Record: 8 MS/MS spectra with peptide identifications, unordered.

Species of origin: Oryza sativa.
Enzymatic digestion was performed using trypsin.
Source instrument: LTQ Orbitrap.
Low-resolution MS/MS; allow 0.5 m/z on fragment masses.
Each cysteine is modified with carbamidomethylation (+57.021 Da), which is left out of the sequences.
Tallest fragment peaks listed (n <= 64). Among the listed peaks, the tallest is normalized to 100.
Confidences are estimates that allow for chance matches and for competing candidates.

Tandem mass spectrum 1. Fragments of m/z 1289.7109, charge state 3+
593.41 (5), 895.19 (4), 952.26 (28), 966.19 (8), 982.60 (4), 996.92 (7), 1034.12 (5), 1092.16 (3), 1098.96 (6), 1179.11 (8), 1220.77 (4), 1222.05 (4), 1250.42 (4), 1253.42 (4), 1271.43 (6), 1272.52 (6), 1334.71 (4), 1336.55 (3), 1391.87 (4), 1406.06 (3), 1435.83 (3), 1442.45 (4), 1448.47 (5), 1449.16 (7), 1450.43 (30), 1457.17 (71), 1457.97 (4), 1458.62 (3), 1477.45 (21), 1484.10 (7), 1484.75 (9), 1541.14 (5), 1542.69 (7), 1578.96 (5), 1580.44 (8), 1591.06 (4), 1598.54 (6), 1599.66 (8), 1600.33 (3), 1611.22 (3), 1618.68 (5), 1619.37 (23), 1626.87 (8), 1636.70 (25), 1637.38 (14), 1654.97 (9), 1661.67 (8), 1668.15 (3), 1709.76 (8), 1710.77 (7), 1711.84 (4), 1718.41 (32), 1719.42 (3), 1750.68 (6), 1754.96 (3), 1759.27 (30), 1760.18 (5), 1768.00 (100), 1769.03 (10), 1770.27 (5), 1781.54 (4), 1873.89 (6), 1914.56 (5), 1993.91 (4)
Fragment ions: 593.41 y5 | 952.26 y8 | 1271.43 y22^2+ | 1457.17 b27^2+ | 1477.45 y26^2+ | 1591.06 y28^2+ | 1619.37 y29^2+ | 1636.70 b30^2+ | 1654.97 y30^2+ | 1709.76 b31-18^2+ or b31-17^2+ | 1718.41 b31^2+ | 1768.00 y32^2+ or b32^2+ | 1873.89 b18
Peptide call: GLCIIAGNISPIDVITHVPILCEEANIPYVYVPSK via the M+2 peak 90%
Formula: C176H282N42O51S2; Calculated monoisotopic mass: 3864.0206 Da; Bonds covered: 9 of 34

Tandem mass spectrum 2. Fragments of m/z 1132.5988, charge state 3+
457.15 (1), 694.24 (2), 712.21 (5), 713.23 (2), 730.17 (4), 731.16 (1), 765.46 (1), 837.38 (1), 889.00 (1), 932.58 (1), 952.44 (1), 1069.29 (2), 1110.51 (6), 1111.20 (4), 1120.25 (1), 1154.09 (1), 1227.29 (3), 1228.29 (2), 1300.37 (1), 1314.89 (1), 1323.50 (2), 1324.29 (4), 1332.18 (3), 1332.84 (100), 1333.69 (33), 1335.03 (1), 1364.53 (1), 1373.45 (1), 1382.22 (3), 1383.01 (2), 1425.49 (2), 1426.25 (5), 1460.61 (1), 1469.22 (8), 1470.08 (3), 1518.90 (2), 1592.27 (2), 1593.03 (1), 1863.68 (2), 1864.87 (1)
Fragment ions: 712.21 b7-18 | 713.23 b7-18 isotope | 730.17 b7 | 731.16 b7 isotope | 1110.51 y21^2+ | 1332.84 y25^2+ | 1382.22 y26^2+ | 1469.22 y28^2+ | 1592.27 y30^2+ | 1863.68 y17 | 1864.87 y17 isotope
Peptide call: LPFVSSVPLFSPASTPSLSDFAGHDYGLVTER via the M+2 peak 90%
Formula: C156H233N37O48; Calculated monoisotopic mass: 3392.6929 Da; Bonds covered: 6 of 31

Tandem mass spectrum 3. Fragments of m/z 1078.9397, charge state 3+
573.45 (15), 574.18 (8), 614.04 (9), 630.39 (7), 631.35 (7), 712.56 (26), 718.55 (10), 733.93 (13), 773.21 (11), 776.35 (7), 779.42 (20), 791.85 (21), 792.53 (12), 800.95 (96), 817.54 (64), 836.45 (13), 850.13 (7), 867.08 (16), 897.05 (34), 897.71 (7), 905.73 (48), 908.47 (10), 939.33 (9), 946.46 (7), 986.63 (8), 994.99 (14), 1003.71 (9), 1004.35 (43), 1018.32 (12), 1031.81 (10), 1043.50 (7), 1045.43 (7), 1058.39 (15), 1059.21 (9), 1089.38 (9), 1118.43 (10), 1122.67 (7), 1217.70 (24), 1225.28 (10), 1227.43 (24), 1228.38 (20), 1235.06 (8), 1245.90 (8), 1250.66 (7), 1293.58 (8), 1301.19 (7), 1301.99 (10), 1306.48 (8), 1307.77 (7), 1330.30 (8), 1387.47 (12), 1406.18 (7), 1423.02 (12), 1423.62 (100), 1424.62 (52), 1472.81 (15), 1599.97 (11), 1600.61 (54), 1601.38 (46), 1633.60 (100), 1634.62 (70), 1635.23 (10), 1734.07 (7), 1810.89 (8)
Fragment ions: 773.21 y7 | 791.85 b15-18^2+ | 800.95 b15^2+ | 817.54 y15^2+ | 867.08 y16^2+ | 897.05 b17-18^2+ | 905.73 b17^2+ | 994.99 b19-18^2+ | 1004.35 b19^2+ | 1043.50 b20-18^2+ | 1058.39 y20^2+ | 1118.43 b10 | 1122.67 y21^2+ | 1227.43 y11 | 1228.38 y11 isotope | 1307.77 y25^2+ | 1387.47 b13 | 1423.62 y13 | 1424.62 y13 isotope | 1600.61 b15 | 1633.60 y15 | 1634.62 y15 isotope | 1810.89 b17
Peptide call: KFQTDIEAGQVGINVPIPVPLPFFSFTGSK via the M+1 peak 90%
Formula: C153H233N35O42; Calculated monoisotopic mass: 3232.7172 Da; Bonds covered: 9 of 29

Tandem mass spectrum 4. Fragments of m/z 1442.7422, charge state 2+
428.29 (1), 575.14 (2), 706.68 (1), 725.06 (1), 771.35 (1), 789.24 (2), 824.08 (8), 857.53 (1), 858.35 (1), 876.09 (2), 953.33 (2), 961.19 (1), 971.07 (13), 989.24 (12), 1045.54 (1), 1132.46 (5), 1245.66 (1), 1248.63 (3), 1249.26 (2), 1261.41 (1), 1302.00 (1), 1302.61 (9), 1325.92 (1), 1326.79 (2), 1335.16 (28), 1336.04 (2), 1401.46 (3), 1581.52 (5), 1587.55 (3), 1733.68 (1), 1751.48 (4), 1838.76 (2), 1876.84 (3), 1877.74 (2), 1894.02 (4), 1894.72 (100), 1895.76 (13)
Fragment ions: 971.07 b9-18 | 989.24 b9 | 1132.46 y10 | 1302.61 y12 | 1335.16 y25^2+ | 1401.46 y13 | 1581.52 b15 | 1587.55 y15 | 1733.68 b17-18 | 1751.48 b17 | 1838.76 b18 | 1876.84 y18-18 | 1894.72 y18 | 1895.76 y18 isotope
Peptide call: DVPCAVFSIPPLSVVGLSEQQALEEAK via the M+1 peak 90%
Formula: C128H207N31O42S; Calculated monoisotopic mass: 2882.4736 Da; Bonds covered: 7 of 26; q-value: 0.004

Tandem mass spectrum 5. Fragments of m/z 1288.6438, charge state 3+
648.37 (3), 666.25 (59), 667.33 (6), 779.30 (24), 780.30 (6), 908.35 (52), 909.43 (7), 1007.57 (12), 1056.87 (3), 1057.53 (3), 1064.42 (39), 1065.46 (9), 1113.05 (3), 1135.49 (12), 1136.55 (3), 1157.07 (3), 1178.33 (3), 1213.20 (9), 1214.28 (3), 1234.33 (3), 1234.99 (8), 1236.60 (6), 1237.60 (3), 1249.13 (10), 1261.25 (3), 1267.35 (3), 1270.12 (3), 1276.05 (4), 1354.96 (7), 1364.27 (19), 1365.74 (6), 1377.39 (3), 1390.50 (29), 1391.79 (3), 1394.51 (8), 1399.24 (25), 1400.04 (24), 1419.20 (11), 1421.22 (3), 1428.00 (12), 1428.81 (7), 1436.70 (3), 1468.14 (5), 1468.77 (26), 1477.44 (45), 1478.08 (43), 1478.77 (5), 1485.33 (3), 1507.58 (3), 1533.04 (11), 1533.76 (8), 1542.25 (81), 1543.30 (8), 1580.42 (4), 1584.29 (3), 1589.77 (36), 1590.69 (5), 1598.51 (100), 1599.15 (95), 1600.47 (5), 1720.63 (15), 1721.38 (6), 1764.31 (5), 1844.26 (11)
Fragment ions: 666.25 y5 | 667.33 y5 isotope | 779.30 y6 | 780.30 y6 isotope | 908.35 y7 | 909.43 y7 isotope | 1007.57 y8 | 1056.87 b19^2+ | 1064.42 y9 | 1065.46 y9 isotope | 1135.49 y10 | 1136.55 y10 isotope | 1234.99 y22^2+ | 1236.60 y11 | 1237.60 y11 isotope | 1249.13 b23^2+ | 1270.12 y23^2+ | 1364.27 b25^2+ | 1390.50 b26-18^2+ | 1394.51 b13 | 1399.24 y25-18^2+ | 1419.20 b27-18^2+ | 1428.00 b27^2+ | 1436.70 y13 | 1468.77 b28-18^2+ | 1477.44 b28^2+ | 1507.58 y14 | 1533.04 b29-18^2+ or y27-17^2+ | 1542.25 b29^2+ | 1589.77 b30-18^2+ | 1598.51 b30^2+ | 1720.63 b32^2+ | 1764.31 b33^2+ | 1844.26 b34^2+
Peptide call: LIGPDGVEHEFEAPEDTYILEAAETAGVELPFSCR via the M+2 peak 99%
Formula: C171H257N41O59S; Calculated monoisotopic mass: 3860.8091 Da; Bonds covered: 16 of 34

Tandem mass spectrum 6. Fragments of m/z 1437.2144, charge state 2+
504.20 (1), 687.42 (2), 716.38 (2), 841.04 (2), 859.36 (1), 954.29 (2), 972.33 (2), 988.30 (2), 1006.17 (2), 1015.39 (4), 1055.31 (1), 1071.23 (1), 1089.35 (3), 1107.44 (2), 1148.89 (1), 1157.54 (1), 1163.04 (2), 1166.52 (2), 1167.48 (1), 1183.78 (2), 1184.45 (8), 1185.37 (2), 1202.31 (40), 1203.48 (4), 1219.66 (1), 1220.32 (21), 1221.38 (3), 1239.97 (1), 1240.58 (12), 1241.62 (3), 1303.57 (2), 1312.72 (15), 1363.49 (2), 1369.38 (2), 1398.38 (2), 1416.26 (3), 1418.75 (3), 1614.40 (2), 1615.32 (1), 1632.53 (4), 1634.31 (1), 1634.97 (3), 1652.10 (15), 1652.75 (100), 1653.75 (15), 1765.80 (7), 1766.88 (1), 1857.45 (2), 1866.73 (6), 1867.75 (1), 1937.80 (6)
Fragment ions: 504.20 y5 | 1015.39 y10 | 1089.35 b11-18 | 1107.44 b11 | 1202.31 b12-18 | 1220.32 b12 | 1221.38 b12 isotope | 1240.58 y12 | 1241.62 y12 isotope | 1303.57 y26-18^2+ | 1312.72 y26^2+ | 1398.38 b14-18 | 1632.53 b16 | 1652.75 y16 | 1653.75 y16 isotope | 1765.80 y17 | 1766.88 y17 isotope | 1866.73 y18 | 1867.75 y18 isotope
Peptide call: FTPSDTSAQATIPVSEPQPSDVITANAK via the M+1 peak 90%
Formula: C124H198N32O46; Calculated monoisotopic mass: 2871.4138 Da; Bonds covered: 7 of 27; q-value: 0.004

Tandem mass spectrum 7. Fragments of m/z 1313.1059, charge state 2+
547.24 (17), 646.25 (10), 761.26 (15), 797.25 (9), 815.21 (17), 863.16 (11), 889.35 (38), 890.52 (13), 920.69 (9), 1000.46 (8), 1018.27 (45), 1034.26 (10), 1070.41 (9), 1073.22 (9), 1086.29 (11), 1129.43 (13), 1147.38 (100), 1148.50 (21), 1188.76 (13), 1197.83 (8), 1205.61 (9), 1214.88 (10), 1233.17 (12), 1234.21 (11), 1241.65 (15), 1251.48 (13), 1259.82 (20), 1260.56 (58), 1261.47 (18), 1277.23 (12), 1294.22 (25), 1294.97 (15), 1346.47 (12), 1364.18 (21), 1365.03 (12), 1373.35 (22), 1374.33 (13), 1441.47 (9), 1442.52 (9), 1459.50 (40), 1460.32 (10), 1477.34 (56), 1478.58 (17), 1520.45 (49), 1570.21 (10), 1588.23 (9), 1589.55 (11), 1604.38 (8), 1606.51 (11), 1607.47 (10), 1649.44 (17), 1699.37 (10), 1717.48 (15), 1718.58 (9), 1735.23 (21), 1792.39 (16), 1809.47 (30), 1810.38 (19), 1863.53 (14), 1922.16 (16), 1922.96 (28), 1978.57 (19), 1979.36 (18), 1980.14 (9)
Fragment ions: 547.24 y5 | 646.25 y6 | 761.26 y7 | 797.25 b9-18 | 815.21 b9 | 889.35 y9 | 890.52 y9 isotope | 1000.46 y10-18 | 1018.27 y10 | 1086.29 b11-18 | 1147.38 y11 | 1148.50 y11 isotope | 1197.83 y22^2+ | 1241.65 y23^2+ | 1251.48 b12 | 1260.56 y12 | 1261.47 y12 isotope | 1346.47 b13-18 | 1373.35 y13 | 1374.33 y13 isotope | 1459.50 b14-18 | 1460.32 b14-18 isotope | 1477.34 b14 | 1520.45 y14 | 1589.55 b15-17 | 1606.51 b15 | 1607.47 b15 isotope | 1649.44 y15 | 1717.48 b16-18 | 1718.58 b16-18 isotope | 1809.47 y16 | 1810.38 y16 isotope | 1863.53 b18 | 1978.57 b19
Peptide call: AASTGNAELCEFLIEEGADVDAVDK via the M+1 peak 99%
Formula: C110H174N28O44S; Calculated monoisotopic mass: 2623.1959 Da; Bonds covered: 13 of 24; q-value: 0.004

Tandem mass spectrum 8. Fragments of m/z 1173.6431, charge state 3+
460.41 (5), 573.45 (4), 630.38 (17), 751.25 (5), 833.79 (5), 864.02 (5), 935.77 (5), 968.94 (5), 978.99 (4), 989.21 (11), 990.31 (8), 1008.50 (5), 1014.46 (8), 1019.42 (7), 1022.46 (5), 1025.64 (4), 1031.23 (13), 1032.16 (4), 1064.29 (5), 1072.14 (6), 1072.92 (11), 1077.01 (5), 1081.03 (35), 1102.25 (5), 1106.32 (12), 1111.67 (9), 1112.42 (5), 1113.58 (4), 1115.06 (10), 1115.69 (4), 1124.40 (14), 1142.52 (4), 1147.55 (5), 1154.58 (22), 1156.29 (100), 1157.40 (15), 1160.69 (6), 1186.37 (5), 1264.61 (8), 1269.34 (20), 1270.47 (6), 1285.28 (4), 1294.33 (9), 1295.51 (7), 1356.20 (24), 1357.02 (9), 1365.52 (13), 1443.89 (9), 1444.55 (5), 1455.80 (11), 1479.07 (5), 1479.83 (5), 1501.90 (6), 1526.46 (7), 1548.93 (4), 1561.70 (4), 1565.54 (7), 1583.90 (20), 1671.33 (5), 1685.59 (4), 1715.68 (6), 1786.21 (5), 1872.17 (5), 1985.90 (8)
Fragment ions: 864.02 y17^2+ | 968.94 y19^2+ | 989.21 b9 | 990.31 b9 isotope | 1019.42 y20^2+ | 1022.46 b20-18^2+ | 1031.23 b20^2+ | 1081.03 b21^2+ | 1111.67 y22^2+ | 1124.40 b22^2+ | 1156.29 y11 | 1157.40 y11 isotope | 1264.61 y25^2+ | 1269.34 y12 | 1270.47 y12 isotope | 1294.33 b12 | 1295.51 b12 isotope | 1356.20 y13 | 1357.02 y13 isotope | 1365.52 b13 | 1443.89 b28^2+ | 1455.80 y14 | 1526.46 y15 | 1583.90 b31-18^2+ | 1685.59 b33^2+
Peptide call: LFDANPAFISAFANTPISLAVSLPNSDLPSLADK via the M+2 peak 90%
Formula: C161H250N38O50; Calculated monoisotopic mass: 3515.8188 Da; Bonds covered: 13 of 33